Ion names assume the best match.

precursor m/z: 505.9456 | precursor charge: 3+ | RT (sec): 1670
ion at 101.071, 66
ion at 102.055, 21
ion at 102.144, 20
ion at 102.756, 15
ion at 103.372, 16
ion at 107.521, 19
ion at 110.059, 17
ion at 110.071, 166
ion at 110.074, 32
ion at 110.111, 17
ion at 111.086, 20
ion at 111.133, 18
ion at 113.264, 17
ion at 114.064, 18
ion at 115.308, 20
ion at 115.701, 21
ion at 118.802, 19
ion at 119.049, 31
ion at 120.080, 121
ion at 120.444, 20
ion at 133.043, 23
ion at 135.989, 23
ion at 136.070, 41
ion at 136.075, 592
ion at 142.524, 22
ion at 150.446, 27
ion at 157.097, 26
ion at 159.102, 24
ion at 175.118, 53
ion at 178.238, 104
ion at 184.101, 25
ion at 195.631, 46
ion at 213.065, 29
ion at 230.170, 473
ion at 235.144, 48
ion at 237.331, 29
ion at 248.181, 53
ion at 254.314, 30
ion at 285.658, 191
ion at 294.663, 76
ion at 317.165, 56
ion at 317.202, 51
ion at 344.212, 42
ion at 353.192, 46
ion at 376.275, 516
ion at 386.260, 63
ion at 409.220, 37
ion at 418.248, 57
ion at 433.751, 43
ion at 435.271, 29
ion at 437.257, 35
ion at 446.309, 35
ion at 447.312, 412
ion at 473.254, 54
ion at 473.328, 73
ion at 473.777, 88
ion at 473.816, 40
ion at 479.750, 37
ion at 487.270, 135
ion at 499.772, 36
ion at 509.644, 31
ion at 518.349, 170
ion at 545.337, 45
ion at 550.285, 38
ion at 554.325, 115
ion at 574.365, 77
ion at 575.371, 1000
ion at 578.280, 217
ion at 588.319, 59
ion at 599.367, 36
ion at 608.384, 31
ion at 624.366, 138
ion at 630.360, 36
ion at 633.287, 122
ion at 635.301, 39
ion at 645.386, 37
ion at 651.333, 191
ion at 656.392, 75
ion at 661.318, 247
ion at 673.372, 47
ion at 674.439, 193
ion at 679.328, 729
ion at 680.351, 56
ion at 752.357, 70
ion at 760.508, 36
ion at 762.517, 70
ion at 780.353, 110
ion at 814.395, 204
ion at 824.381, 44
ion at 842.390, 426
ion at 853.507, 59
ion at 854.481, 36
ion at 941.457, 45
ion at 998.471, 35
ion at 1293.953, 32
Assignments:
575.371	y4+
679.328	b4+
136.075	imm. Y
376.275	y1+
230.170	whole tag
842.390	b5+
447.312	y2+
661.318	b4-H2O+
578.280	b3+
814.395	a5+
674.439	y5+
651.333	a4+
518.349	y3+
418.248	b2+
317.202	b1+
941.457	b6+
824.381	b5-H2O+
550.285	a3+
998.471	b7+
157.097	internal-VG
133.043	imm. C(cam)
Match: [TMT6plex]-STC[Carbamidomethyl]TYVGAAK[TMT6plex] (confidence 0.99)
Formula: C60[13C]8H112N14[15N]2O20S
Calculated monoisotopic mass: 1514.8169 Da
Precursor error: -1.2 ppm
Share of listed intensity explained: 60%
Backbone bonds with an ion: 9 of 9

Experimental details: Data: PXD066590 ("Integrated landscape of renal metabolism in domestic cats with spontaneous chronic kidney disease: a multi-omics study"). This one is from Felis catus. Recorded for this sample: material: kidney medulla. Proteolytic enzyme: trypsin. Measurements were performed with Orbitrap Fusion Lumos as the instrument.